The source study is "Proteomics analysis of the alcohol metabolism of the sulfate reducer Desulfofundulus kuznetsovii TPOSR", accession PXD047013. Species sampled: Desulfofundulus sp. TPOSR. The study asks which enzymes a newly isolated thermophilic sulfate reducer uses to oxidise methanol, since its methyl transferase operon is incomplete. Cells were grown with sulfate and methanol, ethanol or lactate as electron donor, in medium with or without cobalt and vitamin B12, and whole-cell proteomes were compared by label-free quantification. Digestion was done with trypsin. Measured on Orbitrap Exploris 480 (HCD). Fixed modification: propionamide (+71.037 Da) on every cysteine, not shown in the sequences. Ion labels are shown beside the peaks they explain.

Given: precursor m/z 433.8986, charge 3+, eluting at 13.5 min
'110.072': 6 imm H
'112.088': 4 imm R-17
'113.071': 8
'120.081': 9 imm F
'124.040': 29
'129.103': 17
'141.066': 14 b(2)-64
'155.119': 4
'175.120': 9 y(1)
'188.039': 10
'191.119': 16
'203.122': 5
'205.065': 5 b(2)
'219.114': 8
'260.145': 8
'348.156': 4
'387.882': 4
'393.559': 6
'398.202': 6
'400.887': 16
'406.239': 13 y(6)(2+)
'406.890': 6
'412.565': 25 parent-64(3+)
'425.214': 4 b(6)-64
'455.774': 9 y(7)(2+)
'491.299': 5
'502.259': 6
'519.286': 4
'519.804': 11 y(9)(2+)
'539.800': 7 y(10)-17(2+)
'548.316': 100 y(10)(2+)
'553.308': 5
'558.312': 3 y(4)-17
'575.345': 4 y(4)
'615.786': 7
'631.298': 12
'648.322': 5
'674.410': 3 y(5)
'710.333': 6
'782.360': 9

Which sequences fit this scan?
GM(ox)GGAVHVFRPR, confident